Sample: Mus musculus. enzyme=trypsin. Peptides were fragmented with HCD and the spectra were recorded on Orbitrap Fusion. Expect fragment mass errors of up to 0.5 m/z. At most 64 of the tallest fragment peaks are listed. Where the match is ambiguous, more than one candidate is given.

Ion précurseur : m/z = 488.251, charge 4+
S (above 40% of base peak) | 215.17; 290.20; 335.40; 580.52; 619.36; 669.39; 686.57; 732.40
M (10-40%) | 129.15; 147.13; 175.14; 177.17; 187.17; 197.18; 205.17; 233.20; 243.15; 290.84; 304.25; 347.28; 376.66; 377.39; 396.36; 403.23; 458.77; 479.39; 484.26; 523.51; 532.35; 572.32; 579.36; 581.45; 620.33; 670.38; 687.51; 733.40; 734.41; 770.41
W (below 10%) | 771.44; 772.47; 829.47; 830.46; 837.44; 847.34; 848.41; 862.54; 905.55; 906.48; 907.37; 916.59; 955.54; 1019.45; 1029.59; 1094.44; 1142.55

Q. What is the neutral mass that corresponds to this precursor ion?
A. 1948.975 Da, which is the difference m/z − 1.00728 multiplied by 4.

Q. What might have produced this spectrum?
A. LFDRLRDENPDFREK [very strong]

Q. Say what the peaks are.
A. 129.15 y1-H2O+, 147.13 y1+, 233.20 a2+, 243.15 b2-H2O+, 290.20 y4++, 396.36 y6++, 458.77 b7++, 523.51 b8++, 532.35 b4+, 579.36 y4+, 580.52 b9++, 686.57 b11++, 905.55 y7+, 916.59 b7+

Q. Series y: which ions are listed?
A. y1, y4, y6 and y7.

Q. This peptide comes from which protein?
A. Fatty acyl-CoA reductase 1 (Far1, Q922J9), residues 64 to 78.